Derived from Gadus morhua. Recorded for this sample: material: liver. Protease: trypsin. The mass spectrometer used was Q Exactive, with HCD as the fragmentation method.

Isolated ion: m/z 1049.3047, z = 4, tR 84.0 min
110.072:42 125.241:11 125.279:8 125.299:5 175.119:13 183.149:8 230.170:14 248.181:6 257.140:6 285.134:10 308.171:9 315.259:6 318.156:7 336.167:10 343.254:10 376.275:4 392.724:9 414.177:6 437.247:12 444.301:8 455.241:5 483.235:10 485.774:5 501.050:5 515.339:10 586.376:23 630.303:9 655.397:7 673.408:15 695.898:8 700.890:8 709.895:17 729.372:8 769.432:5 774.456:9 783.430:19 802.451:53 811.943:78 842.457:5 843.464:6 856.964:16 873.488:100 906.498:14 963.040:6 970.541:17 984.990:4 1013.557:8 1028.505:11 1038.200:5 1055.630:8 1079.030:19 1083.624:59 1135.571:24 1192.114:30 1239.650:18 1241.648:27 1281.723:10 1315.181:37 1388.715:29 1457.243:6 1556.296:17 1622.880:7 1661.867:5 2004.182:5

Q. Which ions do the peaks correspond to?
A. 175.119: y1; 1013.557: y9; 1239.650: y11; 1622.880: y15; 811.943: y15^2; 984.990: y18^2; 1028.505: y19^2; 1079.030: y20^2; 1135.571: y21^2; 1192.114: y22^2; 1241.648: y23^2; 1388.715: y25^2; 1457.243: y26^2; 1556.296: y28^2; 343.254: b1; 444.301: b2; 515.339: b3; 586.376: b4; 673.408: b5; 802.451: b6; 873.488: b7; 970.541: b8; 1083.624: b9; 1281.723: b11; 709.895: b12^2; 783.430: b13^2; 856.964: b14^2; 906.498: b15^2; 963.040: b16^2; 1315.181: b23^2; 655.397: b5-H2O; 700.890: b12-H2O^2; 315.259: a1; 774.456: a6; 1055.630: a9; 257.140: internal HF-CO; 285.134: internal HF; 318.156: internal PTH-H2O; 336.167: internal PTH; 483.235: internal PTHF; 630.303: internal PTHFF; 729.372: internal PTHFFV; 110.072: immonium H; 230.170: tag ion

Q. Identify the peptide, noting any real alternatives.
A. [TMT6plex]-ITAASEAPIPTHFFVILTSC[Carbamidomethyl]ADGGLRPELC[Carbamidomethyl]AGPLQVR (prob. 0.99)

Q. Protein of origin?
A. Ectonucleotide pyrophosphatase/phosphodiesterase 1 (A0A8C5FQ18), residues 720 to 756; the same sequence is also encoded elsewhere (other genes: 5).